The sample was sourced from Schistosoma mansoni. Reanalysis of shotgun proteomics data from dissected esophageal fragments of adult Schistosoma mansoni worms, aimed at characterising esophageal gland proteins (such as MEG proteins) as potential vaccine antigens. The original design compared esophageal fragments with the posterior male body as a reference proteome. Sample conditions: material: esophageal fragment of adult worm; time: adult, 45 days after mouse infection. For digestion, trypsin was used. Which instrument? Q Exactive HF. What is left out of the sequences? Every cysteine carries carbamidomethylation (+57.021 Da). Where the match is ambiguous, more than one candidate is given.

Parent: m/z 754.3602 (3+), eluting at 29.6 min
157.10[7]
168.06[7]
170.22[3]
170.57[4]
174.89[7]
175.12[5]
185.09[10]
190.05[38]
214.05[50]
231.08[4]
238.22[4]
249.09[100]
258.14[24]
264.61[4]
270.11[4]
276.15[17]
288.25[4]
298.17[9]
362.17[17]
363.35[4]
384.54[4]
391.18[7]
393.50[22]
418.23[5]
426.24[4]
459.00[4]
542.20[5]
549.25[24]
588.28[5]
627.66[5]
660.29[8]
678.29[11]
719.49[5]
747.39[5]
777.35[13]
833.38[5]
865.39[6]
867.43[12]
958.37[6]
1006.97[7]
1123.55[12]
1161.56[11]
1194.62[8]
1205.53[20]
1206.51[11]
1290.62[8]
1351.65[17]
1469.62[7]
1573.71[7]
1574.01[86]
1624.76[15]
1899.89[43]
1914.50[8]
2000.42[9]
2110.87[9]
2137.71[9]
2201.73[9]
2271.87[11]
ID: TM[+15.9949]LPATRPSEQQQVEGTDEK - 90%
Mods: oxidation on M2 | Chemical formula: C92H153N27O37S | Matched intensity: 38% | Bonds covered: 7 of 19 | Precursor neutral mass: 2260.059 Da | Residues whose order the peaks leave open: T1-M2, P4-Q13, G16-T17, E19-K20
Matched peaks:
* 185.09 = b2-CH4SO
* 231.08 = b2-H2O
* 249.09 = b2
* 258.14 = y2-H2O
* 276.15 = y2
* 298.17 = b3-CH4SO
* 362.17 = b3
* 391.18 = y3
* 426.24 = int(PATR)
* 549.25 = y5
* 660.29 = y6-H2O
* 678.29 = y6
* 777.35 = y7
* 867.43 = b8-NH3
* 1899.89 = y17